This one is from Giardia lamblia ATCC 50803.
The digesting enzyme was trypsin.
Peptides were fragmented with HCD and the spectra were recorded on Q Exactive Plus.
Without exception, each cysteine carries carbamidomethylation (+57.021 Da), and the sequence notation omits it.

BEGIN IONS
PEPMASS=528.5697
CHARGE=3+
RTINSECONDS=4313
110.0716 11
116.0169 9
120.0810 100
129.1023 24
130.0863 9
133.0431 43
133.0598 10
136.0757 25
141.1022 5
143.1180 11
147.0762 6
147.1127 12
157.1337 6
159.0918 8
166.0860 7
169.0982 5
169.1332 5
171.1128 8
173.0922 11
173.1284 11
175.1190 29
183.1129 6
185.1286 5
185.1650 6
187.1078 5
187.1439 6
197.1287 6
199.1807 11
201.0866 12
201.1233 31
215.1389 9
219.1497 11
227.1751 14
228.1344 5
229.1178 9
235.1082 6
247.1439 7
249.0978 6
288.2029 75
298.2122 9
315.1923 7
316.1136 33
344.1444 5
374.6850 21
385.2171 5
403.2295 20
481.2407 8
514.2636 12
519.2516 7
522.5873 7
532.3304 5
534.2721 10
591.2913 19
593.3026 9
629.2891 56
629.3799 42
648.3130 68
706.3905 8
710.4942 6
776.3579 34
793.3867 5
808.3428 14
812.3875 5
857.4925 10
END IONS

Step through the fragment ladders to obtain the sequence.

Neutral mass 1582.687 Da (precursor m/z 528.5697, 3+).

In the y series, reading runs from the C-terminus and begins at water plus a proton (19.018):
y1 175.1190: +156.1012 = R
y2 288.2029: +113.0839 = L/I
y3 403.2295: +115.0266 = D
y4 534.2721: +131.0426 = M
y5 591.2913: +57.0192 = G
y6 648.3130: +57.0217 = G
y7 808.3428: +160.0298 = C(+57.02)
Whole peptide (MH+) minus the last y ion: 775.35 = a gap of unknown composition

b series, N-terminal residue first, counted from a proton (1.007):
b2 229.1178: +228.1105 = a gap that fits D + L/I, or E + V, or M + P (order open)
b3 385.2171: +156.0993 = R
b4 514.2636: +129.0465 = E
b5 629.2891: +115.0255 = D
b6 776.3579: +147.0688 = F

What the steps support is <gap 228.1105>REDFCGGMDLR; they leave the rest open. Each L may be isoleucine.

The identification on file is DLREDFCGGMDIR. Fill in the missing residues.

- DL: calculated 228.111, observed 228.1105
The whole peptide comes to 1582.687 Da, against 1582.687 measured.

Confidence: firm, 99%
Peak labels:
y1 175.1190
y2 288.2029
y3 403.2295
y4 534.2721
y5 591.2913
y6 648.3130
y7 808.3428
b2 229.1178
b3 385.2171
b4 514.2636
b5 629.2891
b6 776.3579
a2 201.1233
Imm-F 120.0810
Imm-C(cam) 133.0431